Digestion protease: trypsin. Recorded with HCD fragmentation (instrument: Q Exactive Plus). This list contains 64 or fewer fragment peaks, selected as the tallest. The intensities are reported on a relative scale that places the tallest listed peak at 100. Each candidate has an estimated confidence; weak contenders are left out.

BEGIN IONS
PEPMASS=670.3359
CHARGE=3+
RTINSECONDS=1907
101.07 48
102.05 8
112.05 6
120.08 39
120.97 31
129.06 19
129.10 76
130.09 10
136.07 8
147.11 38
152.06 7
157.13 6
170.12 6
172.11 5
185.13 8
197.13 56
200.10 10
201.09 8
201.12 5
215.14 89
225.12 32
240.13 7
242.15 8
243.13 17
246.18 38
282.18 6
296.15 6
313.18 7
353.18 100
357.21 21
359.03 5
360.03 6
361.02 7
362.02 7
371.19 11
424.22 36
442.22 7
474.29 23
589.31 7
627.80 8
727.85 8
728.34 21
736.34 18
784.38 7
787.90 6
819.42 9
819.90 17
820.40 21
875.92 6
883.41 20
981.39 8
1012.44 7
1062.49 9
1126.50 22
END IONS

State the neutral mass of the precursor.
2007.986 Da, the result of (m/z minus 1.00728) times 3.

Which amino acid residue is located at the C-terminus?
Lysine [K].

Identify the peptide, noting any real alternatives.
EIQALAEKNEFM[Oxidation]DVEVK, probability 99%

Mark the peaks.
147.11 y1, 246.18 y2, 474.29 y4, 589.31 y5, 736.34 y6, 883.41 y7, 1012.44 y8, 1126.50 y9, 627.80 y10++, 727.85 y12++, 784.38 y13++, 819.90 y14++, 243.13 b2, 371.19 b3, 442.22 b4, 129.10 y1-H2O, 130.09 y1-NH3, 357.21 y3-H2O, 819.42 y7-CH4SO, 787.90 y14-CH4SO++, 225.12 b2-H2O, 353.18 b3-H2O, 424.22 b4-H2O, 102.05 a1, 215.14 a2, 157.13 int(AL-CO), 172.11 int(QA-CO), 185.13 int(AL), 200.10 int(QA), 201.09 int(AE), 242.15 int(IQ), 313.18 int(IQA), 101.07 imm. Q, 120.08 imm. F, 820.40 y14++ 13C

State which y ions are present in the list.
y1, y2, y4, y5, y6, y7, y8, y9, y10, y12, y13 and y14.

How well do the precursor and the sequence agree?
Computed m/z 670.3347, giving +1.8 ppm error.

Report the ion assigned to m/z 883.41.
m/z 883.41 is due to y7, that is, the last 7 residues (FMDVEVK), charge 1+.

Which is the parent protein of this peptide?
Phosphomannomutase (rfbB, Q06951), residues 130 to 146.